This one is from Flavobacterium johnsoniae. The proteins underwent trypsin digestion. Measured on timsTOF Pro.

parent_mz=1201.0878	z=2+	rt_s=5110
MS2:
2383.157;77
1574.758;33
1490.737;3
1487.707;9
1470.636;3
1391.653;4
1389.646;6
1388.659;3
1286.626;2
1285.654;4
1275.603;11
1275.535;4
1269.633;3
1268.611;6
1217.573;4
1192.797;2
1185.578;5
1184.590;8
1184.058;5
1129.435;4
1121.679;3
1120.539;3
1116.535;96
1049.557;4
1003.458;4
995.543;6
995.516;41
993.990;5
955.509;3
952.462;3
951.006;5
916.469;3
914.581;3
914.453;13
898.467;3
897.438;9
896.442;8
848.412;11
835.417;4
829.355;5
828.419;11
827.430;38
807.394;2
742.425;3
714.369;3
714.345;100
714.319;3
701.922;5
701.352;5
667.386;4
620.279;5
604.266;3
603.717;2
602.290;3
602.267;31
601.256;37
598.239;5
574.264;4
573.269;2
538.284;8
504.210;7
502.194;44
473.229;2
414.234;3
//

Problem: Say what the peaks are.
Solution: y4 = 538.284, y5 +Y = 701.352, y6 +F = 848.412, y9 +PGN = 1116.535, y10 +T = 1217.573, y12 +NG = 1388.659, y13 +V = 1487.707, y14 +S = 1574.758, b4 = 502.194, b5 +V = 601.256, b6 +L = 714.345, b7 +L = 827.430, b8 +S = 914.453, b11 +VNG = 1184.590, b12 +T = 1285.654, y15-H2O++ = 835.417, b8-H2O = 896.442, b8-NH3 = 897.438, b9-H2O = 995.516, b12-NH3 = 1268.611, a5 = 573.269, internal LSVN = 414.234

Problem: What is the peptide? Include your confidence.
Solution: [-17.0265]-QFQDVLLSVNGTPGNFYDYLK
Confidence in the match: confident, 99%

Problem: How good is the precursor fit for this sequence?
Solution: The theoretical m/z is 1201.0892, which gives an error of -1.1 ppm.

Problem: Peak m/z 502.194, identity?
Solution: The ion at m/z 502.194 is b4, corresponding to the first 4 residues (QFQD), charge 1+.

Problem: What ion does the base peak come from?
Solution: Peak m/z 714.345 -> b6: the first 6 residues (QFQDVL), charge 1+.